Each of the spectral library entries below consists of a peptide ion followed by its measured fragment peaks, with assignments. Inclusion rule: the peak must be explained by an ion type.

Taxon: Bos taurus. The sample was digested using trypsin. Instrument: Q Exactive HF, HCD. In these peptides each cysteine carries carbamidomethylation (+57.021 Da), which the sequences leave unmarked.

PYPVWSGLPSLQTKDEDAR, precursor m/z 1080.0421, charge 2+
159.092 4 imm W
169.134 12 int. PV-CO
175.119 6 y1
197.128 9 int. PV
233.129 24 a2
246.156 52 y2
261.124 32 b2
358.177 16 b3
361.182 3 y3
383.209 11 int. PVW
429.249 9 a4
457.244 21 b4
470.241 6 int. PVWS
490.228 13 y4
527.260 7 int. PVWSG
605.252 6 y5
615.327 8 a5
640.347 20 int. PVWSGL
643.327 12 b5
730.352 8 b6
733.345 3 y6
769.373 2 b7-H2O
787.372 4 b7
834.392 5 y7
851.917 4 y15++
872.462 9 a8
882.438 4 b8-H2O
900.459 17 b8
949.985 41 y17++
962.448 5 y8
1031.505 3 y18++
1162.559 4 y10
1259.622 100 y11
1372.712 6 y12
1429.734 23 y13
1516.762 35 y14
1669.836 4 b15
1702.849 24 y15
1801.878 4 y16
1913.947 11 b17
Probability: 99%

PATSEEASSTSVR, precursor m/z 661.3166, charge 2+
141.103 91 a2
169.097 100 b2
175.119 28 y1
252.133 20 b3-H2O
270.146 47 b3
339.169 14 b4-H2O
486.226 13 b5
615.259 11 b6
636.330 60 y6
652.311 12 precursor-H2O++
652.812 12 precursor-NH3++
707.374 77 y7
836.410 71 y8
965.451 31 y9
1052.489 66 y10
1153.538 93 y11
1224.565 34 y12
Probability: 99%